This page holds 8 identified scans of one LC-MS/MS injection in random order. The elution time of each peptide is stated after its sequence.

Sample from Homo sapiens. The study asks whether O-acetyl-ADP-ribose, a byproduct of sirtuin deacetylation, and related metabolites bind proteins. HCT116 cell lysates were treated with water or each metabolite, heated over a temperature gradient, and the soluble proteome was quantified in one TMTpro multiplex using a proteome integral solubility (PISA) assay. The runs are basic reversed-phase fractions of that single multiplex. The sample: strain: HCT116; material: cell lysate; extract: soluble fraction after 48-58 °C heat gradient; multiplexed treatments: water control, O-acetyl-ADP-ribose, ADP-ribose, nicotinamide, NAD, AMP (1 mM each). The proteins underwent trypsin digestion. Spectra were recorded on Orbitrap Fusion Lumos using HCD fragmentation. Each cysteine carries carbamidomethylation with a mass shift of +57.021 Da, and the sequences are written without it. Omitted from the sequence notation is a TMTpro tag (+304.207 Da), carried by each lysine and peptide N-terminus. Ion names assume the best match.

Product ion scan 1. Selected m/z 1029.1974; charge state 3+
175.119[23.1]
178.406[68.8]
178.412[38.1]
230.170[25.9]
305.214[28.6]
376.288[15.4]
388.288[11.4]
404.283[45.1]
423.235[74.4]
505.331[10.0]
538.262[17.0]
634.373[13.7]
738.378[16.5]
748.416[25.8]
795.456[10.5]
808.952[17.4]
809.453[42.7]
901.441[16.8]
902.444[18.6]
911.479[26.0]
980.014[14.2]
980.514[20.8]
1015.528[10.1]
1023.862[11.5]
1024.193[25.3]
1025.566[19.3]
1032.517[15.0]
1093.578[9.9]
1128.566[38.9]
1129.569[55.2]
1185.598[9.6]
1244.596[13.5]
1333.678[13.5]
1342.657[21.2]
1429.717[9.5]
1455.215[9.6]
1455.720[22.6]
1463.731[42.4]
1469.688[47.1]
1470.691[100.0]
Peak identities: 175.119 (y1) | 423.235 (y3) | 538.262 (y4) | 738.378 (y6) | 901.441 (y7) | 1128.566 (y9) | 1469.688 (y12) | 404.283 (b1) | 505.331 (b2) | 634.373 (b3) | 748.416 (b4) | 911.479 (b5) | 808.952 (b8++) | 376.288 (a1) | 305.214 (whole tag) | 902.444 (y7 isotope)
Proposed sequence: VTENYLCKPEDNIYSIDFTR (99%)
Retention time: 68.5 min

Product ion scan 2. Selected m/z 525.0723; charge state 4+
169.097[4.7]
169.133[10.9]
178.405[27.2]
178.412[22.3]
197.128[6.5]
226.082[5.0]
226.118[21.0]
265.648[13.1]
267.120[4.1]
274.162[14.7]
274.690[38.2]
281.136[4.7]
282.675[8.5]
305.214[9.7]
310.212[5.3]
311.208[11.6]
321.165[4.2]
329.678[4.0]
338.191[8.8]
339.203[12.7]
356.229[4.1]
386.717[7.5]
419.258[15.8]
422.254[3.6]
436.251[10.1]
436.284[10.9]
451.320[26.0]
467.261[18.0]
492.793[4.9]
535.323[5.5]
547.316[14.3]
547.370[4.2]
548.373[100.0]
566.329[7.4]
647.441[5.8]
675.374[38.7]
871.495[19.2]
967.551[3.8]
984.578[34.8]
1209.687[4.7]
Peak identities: 451.320 (y1) | 548.373 (y2) | 274.690 (y2++) | 647.441 (y3) | 419.258 (b1) | 547.316 (b2) | 675.374 (b3) | 871.495 (b5) | 984.578 (b6) | 1209.687 (b9) | 436.284 (y5-NH3++) | 967.551 (b6-NH3) | 169.097 (PA internal) | 169.133 (PV-CO internal) | 197.128 (PV internal) | 226.118 (QP internal) | 310.212 (PVL internal) | 339.203 (LPAG internal) | 467.261 (PAGLQ internal) | 535.323 (PVLPAG internal) | 566.329 (PAGLQV internal) | 305.214 (whole tag)
Proposed sequence: NQQPVLPAGLQVPK (99%)
Retention time: 61.4 min

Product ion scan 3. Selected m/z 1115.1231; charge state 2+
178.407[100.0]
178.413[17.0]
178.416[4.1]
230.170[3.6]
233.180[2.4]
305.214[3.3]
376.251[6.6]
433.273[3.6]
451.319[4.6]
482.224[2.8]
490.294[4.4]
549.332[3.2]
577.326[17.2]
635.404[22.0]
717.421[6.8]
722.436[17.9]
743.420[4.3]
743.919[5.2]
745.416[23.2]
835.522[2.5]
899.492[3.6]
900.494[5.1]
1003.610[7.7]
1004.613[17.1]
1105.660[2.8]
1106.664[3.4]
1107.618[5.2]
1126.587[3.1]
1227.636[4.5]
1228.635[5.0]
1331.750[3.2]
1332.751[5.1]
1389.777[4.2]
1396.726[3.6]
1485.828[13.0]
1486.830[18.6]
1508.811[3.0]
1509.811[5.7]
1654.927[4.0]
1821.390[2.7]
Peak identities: 451.319 (y1) | 635.404 (y3) | 722.436 (y4) | 835.522 (y5) | 1003.610 (y7) | 376.251 (b1) | 433.273 (b2) | 490.294 (b3) | 577.326 (b4) | 745.416 (b6) | 899.492 (b8) | 549.332 (a4) | 717.421 (a6) | 482.224 (PGPET internal) | 305.214 (whole tag)
Proposed sequence: AGGSPAPGPETPAISPSK (99%)
Retention time: 27.6 min

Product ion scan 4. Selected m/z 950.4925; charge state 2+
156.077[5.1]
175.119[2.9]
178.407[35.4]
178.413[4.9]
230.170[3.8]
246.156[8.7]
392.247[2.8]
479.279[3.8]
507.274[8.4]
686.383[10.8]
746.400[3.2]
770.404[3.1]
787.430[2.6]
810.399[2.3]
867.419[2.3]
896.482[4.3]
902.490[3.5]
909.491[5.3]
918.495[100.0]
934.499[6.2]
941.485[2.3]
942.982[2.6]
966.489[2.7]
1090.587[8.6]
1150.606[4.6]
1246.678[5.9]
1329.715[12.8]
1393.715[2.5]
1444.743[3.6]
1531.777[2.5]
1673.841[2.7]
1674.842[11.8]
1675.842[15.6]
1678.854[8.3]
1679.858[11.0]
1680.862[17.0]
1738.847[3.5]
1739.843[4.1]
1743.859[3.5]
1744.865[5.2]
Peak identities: 175.119 (y1) | 246.156 (y2) | 686.383 (y6) | 787.430 (y7) | 934.499 (y8) | 1090.587 (y10) | 1246.678 (y12) | 1393.715 (y13) | 392.247 (b1) | 507.274 (b2) | 810.399 (b5) | 867.419 (b6) | 966.489 (b7) | 770.404 (y7-NH3) | 1329.715 (y13-CH4SO) | 1444.743 (y14-CH4SO) | 746.400 (b5-CH4SO) | 902.490 (b7-CH4SO) | 1150.606 (b9-CH4SO) | 479.279 (a2) | 918.495 (parent-CH4SO++) | 941.485 (parent-H2O++)
Proposed sequence: SDM[Oxidation]GVGVFTPTIEAR (99%)
Retention time: 45.7 min

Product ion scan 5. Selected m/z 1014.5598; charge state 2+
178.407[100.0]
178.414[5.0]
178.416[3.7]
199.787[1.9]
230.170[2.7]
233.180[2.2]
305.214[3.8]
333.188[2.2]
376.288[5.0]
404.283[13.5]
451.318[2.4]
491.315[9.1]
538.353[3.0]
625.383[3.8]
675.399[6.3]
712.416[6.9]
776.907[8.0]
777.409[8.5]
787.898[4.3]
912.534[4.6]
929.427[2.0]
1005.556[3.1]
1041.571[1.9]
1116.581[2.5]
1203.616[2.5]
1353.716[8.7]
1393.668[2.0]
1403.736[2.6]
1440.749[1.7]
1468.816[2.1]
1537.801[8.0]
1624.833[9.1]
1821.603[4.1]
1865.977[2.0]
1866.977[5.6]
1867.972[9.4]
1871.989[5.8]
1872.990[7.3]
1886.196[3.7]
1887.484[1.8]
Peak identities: 451.318 (y1) | 538.353 (y2) | 625.383 (y3) | 712.416 (y4) | 912.534 (y6) | 1041.571 (y7) | 1353.716 (y10) | 1440.749 (y11) | 1537.801 (y12) | 1624.833 (y13) | 404.283 (b1) | 491.315 (b2) | 675.399 (b4) | 1116.581 (b8) | 1203.616 (b9) | 1403.736 (b11) | 376.288 (a1) | 1005.556 (parent-H2O++) | 305.214 (whole tag)
Proposed sequence: VSPSPSQESLSSSK (99%)
Retention time: 17.9 min

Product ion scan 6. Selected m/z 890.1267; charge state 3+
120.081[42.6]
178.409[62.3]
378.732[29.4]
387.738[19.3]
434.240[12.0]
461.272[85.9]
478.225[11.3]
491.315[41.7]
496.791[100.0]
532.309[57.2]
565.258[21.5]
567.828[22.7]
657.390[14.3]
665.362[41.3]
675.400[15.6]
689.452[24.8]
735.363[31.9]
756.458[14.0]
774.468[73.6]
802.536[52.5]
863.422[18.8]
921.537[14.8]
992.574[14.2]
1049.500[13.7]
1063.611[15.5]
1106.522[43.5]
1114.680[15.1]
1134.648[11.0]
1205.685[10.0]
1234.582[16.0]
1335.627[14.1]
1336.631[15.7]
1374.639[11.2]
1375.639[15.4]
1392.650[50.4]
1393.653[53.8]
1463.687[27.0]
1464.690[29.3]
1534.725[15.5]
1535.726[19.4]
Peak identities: 478.225 (y4) | 565.258 (y5) | 735.363 (y7) | 863.422 (y8) | 1049.500 (y9) | 1106.522 (y10) | 1234.582 (y11) | 1335.627 (y12) | 1392.650 (y13) | 1463.687 (y14) | 1534.725 (y15) | 491.315 (b2) | 675.400 (b4) | 774.468 (b5) | 921.537 (b6) | 992.574 (b7) | 1063.611 (b8) | 1134.648 (b9) | 1205.685 (b10) | 1374.639 (y13-H2O) | 657.390 (b4-H2O) | 756.458 (b5-H2O) | 120.081 (F immonium) | 1336.631 (y12 isotope) | 1375.639 (y13-H2O isotope) | 1393.653 (y13 isotope) | 1464.690 (y14 isotope) | 1535.726 (y15 isotope)
Proposed sequence: SVPSVFAAAAAGTQGWQGLSSSER (99%)
Retention time: 82.8 min

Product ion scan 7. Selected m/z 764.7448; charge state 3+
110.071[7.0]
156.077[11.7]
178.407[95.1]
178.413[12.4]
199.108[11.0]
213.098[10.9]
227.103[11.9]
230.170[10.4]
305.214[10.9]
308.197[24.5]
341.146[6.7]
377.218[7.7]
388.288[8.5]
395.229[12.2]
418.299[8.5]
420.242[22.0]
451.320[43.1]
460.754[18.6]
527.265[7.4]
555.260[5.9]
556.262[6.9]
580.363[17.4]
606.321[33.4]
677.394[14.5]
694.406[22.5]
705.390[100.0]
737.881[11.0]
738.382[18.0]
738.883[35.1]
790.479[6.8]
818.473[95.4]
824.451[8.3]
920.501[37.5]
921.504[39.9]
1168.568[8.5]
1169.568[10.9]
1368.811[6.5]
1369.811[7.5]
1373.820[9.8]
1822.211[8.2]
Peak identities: 451.320 (y1) | 580.363 (y2) | 694.406 (y3) | 920.501 (y5) | 460.754 (y5++) | 737.881 (y10++) | 420.242 (b1) | 606.321 (b2) | 705.390 (b3) | 818.473 (b4) | 677.394 (a3) | 790.479 (a4) | 199.108 (PE-CO internal) | 227.103 (PE internal) | 308.197 (IPP internal) | 341.146 (PEN internal) | 395.229 (PPIS internal) | 555.260 (PPISC internal) | 305.214 (whole tag) | 738.382 (y10++ isotope) | 921.504 (y5 isotope)
Proposed sequence: DWVIPPISCPENEK (99%)
Retention time: 73.2 min

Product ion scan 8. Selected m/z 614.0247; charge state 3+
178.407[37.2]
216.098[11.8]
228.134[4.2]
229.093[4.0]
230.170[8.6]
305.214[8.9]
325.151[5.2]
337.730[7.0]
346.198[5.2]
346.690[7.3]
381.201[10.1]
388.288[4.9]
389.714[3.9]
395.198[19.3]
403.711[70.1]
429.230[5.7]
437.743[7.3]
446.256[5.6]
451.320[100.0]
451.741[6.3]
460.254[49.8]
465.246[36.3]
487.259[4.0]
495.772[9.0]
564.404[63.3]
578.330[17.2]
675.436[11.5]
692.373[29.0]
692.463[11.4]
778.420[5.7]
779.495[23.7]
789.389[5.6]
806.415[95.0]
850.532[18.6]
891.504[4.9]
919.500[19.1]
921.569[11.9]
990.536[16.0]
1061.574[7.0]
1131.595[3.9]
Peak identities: 451.320 (y1) | 564.404 (y2) | 692.463 (y3) | 779.495 (y4) | 850.532 (y5) | 921.569 (y6) | 465.246 (b1) | 578.330 (b2) | 692.373 (b3) | 806.415 (b4) | 919.500 (b5) | 990.536 (b6) | 1061.574 (b7) | 675.436 (y3-NH3) | 789.389 (b4-NH3) | 778.420 (a4) | 891.504 (a5) | 216.098 (SQ internal) | 228.134 (LN internal) | 229.093 (NN internal) | 305.214 (whole tag)
Proposed sequence: CLNNLAASQLK (99%)
Retention time: 43.8 min